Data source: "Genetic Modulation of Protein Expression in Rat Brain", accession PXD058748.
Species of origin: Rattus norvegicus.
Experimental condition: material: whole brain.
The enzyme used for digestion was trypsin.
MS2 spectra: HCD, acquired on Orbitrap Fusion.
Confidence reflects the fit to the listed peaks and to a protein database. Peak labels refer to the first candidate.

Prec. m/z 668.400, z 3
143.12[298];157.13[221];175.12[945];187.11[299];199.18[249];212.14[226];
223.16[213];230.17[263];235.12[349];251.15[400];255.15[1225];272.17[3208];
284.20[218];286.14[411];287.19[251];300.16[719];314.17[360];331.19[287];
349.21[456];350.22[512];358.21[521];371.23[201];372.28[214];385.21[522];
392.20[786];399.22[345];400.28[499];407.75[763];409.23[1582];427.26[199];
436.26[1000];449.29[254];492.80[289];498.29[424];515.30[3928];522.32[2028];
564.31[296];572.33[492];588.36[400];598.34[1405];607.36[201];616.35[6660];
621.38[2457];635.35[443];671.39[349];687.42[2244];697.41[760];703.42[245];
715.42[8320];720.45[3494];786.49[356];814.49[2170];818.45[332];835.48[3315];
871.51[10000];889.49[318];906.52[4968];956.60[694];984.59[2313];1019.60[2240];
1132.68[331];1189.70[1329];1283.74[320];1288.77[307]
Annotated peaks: 175.12 y1 +R, 272.17 y2 +P, 409.23 y3 +H, 522.32 y4 +L, 621.38 y5 +V, 720.45 y6 +V, 835.48 y7 +D, 906.52 y8 +A, 1019.60 y9 +L, 1132.68 y10 +L, 1189.70 y11 +G, 1288.77 y12 +V, 287.19 b1 +[+229.1629]-G, 400.28 b2 +L, 515.30 b3 +D, 616.35 b4 +T, 715.42 b5 +V, 814.49 b6 +V, 871.51 b7 +G, 984.59 b8 +L, 1283.74 b11 +LAD, 255.15 y2-NH3, 392.20 y3-NH3, 703.42 y6-NH3, 818.45 y7-NH3, 889.49 y8-NH3, 598.34 b4-H2O, 697.41 b5-H2O, 372.28 a2, 588.36 a4, 687.42 a5, 786.49 a6, 956.60 a8, 223.16 int LH-CO, 235.12 int HP, 251.15 int LH, 284.20 int GLL, 286.14 int ADV, 300.16 int LAD, 314.17 int DVV, 350.22 int VLH, 385.21 int ADVV, 399.22 int LADV, 427.26 int DVVL, 449.29 int VVLH, 230.17 tag ion
Suggested sequence: [+229.1629]-GLDTVVGLLADVVLHPR
Estimated confidence: very strong
Could also be: none
Mods: a TMT 6/10/11-plex tag on the N-terminus | Chemical formula: C88[13C]4H156N23[15N]O25 | Monoisotopic mass: 2002.1778 Da | Matched intensity: 91% | Backbone bonds with an ion: 16 of 16 | Precursor neutral mass: 2002.178 Da | Residues the ladder does not order: none